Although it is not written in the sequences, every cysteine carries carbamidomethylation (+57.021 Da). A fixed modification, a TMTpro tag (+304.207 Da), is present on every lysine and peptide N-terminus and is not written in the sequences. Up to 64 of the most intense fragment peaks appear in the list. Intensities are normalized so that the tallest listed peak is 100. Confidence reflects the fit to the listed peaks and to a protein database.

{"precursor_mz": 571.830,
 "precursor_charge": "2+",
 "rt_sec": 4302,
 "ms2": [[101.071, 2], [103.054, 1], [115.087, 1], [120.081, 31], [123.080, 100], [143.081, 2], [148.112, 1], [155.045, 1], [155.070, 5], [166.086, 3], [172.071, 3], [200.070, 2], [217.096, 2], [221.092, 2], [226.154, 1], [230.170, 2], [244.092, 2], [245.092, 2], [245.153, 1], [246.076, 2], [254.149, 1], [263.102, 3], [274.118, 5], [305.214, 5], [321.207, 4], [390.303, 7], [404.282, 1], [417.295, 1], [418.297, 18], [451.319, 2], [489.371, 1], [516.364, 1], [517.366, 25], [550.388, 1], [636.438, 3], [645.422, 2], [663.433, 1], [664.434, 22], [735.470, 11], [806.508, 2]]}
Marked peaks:
- 166.086: y1 +F
- 418.297: b1 +I
- 517.366: b2 +V
- 664.434: b3 +F
- 735.470: b4 +A
- 806.508: b5 +A
- 263.102: y2-17
- 390.303: a1
- 489.371: a2
- 636.438: a3
- 115.087: internal AA-28
- 143.081: internal AA
- 172.071: internal GN
- 120.081: imm(F)
- 305.214: cleaved tag
Likeliest peptide: IVFAAGNF - 99%
Theoretical neutral mass: 1141.6456 Da
Protein: Ornithine aminotransferase, mitochondrial (OAT, P04181)
Location: 170-177
Measured neutral mass: 1141.645 Da

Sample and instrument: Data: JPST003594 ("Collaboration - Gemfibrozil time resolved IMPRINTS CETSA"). The biological source of the sample is Homo sapiens. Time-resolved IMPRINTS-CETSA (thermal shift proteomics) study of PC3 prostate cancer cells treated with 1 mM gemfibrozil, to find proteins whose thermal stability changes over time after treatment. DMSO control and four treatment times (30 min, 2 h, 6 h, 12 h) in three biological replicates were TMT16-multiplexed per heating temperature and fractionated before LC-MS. Cleaved with trypsin. Precursors were fragmented using HCD; instrument: Q Exactive.